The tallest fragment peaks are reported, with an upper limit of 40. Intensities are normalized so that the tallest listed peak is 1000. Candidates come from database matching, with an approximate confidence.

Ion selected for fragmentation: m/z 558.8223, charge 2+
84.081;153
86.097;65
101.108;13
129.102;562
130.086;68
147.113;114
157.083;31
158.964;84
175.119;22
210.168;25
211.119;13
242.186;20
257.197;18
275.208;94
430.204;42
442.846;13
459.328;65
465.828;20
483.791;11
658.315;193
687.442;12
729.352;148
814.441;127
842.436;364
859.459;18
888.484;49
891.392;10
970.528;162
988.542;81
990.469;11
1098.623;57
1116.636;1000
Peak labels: 84.081 imm(K-17), 86.097 imm(L/I), 101.108 imm(K), 129.102 y1-18, 130.086 y1-17, 147.113 y1, 211.119 b2-17, 257.197 y2-18, 275.208 y2, 430.204 b4, 459.328 y4, 658.315 b6, 687.442 y6, 729.352 b7, 814.441 a8, 842.436 b8, 970.528 b9, 1116.636 p
Possible sequences:
1) ARSDLDALKK [0.99]
Mods: none | Elemental formula: C47H85N15O16 | Theoretical neutral mass: 1115.6299 Da | Error: +0.2 ppm | Matched intensity: 88% | Backbone bonds with an ion: 5 of 9 | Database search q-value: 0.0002 | Source protein: Uncharacterized protein (NVIE_017410, A0A060HKK3) | Residues: 95-104 | Observed mass: 1115.630 Da

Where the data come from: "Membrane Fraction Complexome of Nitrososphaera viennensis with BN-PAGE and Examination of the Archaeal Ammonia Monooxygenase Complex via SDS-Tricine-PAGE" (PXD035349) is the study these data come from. The sample derives from Nitrososphaera viennensis EN76. Membrane fractions were isolated by ultracentrifugation, solubilised with DDM and separated by 3-12% BN-PAGE or 15% SDS-Tricine-PAGE. Gel bands were reduced, alkylated and digested with trypsin, chymotrypsin or GluC, then desalted on C18 StageTips. Analysis by nanoLC-MS/MS on a Q Exactive HF-X with HCD. Sample details: strain: EN76; material: membrane fraction; medium: freshwater medium with ammonium chloride and pyruvate; setting: continuous bioreactor culture; extract: n-dodecyl-beta-D-maltoside solubilised membrane proteins, gel bands. Digestion enzyme: trypsin. Where isotope peaks gave a fragment's charge, it was converted to its singly charged m/z.